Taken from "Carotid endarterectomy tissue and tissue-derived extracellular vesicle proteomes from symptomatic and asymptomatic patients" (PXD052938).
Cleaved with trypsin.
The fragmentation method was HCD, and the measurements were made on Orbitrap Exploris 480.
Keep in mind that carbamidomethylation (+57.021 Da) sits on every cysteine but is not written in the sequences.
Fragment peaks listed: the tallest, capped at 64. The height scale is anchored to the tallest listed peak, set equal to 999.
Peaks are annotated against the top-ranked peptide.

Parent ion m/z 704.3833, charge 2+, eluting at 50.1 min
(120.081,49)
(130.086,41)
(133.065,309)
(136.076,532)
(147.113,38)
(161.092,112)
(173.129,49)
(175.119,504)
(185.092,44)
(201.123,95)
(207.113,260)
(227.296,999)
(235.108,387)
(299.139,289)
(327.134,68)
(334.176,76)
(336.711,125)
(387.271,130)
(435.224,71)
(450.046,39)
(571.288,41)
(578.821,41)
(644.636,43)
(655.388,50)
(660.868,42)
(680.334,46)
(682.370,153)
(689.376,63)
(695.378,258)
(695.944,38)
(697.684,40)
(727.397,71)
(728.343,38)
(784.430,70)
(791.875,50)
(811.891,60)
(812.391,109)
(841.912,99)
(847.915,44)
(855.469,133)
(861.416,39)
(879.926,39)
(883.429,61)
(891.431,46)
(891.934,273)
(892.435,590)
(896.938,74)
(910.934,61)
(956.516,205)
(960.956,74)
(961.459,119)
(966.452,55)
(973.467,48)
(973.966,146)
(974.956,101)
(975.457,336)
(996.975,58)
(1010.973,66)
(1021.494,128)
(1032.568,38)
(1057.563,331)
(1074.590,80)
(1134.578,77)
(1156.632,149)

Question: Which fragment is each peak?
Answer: 120.081: imm. F, 173.129: int. VT-CO, 175.119: y1, 201.123: int. VT, 207.113: a2, 235.108: b2, 334.176: b3, 387.271: y3, 435.224: b4, 578.821: y10-NH3 2+, 655.388: y5-NH3, 660.868: y11 2+, 695.378: prec-H2O 2+, 784.430: y6-NH3, 855.469: y7-NH3, 956.516: y8-NH3, 1021.494: b9, 1057.563: y9-NH3, 1074.590: y9, 1134.578: b10, 1156.632: y10-NH3

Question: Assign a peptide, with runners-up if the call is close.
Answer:
1. SFVTTAEREIVR (prob. 99%)

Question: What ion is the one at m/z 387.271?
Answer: The ion at m/z 387.271 is y3, corresponding to the last 3 residues (IVR), charge 1+.

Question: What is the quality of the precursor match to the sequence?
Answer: The calculated value is m/z 704.3832, and the resulting error is +0.2 ppm.

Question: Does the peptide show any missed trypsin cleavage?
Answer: n = 1; after R8.